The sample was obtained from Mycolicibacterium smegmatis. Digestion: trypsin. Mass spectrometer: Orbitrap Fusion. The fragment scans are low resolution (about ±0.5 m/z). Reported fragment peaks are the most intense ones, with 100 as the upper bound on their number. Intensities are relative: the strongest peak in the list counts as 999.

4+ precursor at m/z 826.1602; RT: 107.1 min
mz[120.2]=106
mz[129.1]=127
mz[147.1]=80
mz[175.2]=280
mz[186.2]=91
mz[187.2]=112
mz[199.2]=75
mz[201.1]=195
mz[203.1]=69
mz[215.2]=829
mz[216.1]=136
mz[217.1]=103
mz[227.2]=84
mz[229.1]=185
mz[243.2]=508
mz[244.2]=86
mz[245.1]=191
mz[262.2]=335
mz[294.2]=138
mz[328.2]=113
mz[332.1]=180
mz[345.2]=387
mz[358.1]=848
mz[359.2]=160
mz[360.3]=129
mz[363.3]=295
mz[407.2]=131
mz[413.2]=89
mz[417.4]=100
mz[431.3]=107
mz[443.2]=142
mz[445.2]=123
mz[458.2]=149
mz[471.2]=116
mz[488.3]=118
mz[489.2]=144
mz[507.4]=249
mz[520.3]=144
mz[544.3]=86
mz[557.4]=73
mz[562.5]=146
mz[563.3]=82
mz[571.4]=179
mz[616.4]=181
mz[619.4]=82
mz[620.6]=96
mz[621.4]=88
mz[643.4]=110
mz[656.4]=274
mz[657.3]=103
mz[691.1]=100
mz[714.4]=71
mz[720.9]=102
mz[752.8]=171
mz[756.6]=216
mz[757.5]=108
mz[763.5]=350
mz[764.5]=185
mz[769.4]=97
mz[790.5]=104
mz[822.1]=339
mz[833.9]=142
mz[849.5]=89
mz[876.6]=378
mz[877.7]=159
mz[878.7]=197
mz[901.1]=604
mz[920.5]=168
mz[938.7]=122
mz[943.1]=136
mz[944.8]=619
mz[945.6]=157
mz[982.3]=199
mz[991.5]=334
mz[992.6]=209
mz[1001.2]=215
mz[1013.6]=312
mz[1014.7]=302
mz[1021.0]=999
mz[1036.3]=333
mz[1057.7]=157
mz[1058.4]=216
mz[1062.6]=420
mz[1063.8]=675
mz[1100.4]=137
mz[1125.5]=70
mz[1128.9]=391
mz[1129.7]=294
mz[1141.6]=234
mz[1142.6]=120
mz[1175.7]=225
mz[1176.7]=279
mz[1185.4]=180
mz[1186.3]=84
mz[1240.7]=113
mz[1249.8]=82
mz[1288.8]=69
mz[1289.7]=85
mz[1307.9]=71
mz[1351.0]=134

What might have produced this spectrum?
1. IEDLMSDELGKADELMAEAVQHLFQAGGKR	confident, 99%

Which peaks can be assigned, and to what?
m/z 120.2: imm(F)
m/z 175.2: y1
m/z 215.2: a2
m/z 243.2: b2
m/z 345.2: b6 2+
m/z 358.1: b3
m/z 359.2: b3 iso1
m/z 360.3: y3
m/z 417.4: y4
m/z 488.3: y5
m/z 507.4: y9 2+
m/z 571.4: y10 2+
m/z 616.4: y6 or b11 2+
m/z 656.4: y12 2+
m/z 720.9: y13 2+
m/z 756.6: y14 2+
m/z 763.5: y7
m/z 764.5: y7 iso1
m/z 822.1: y15 2+
m/z 876.6: y8
m/z 877.7: y8 iso1
m/z 878.7: y16 2+
m/z 901.1: y25 3+
m/z 943.1: y17 2+
m/z 944.8: y26 3+
m/z 1013.6: y9
m/z 1021.0: y28 3+
m/z 1036.3: y19 2+
m/z 1063.8: y29 3+
m/z 1100.4: y20 2+
m/z 1128.9: y21 2+
m/z 1141.6: y10
m/z 1142.6: y10 iso1
m/z 1185.4: y22 2+
m/z 1240.7: y11
m/z 1249.8: y23 2+
m/z 1351.0: y25 2+

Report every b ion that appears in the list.
b2, b3 and b6.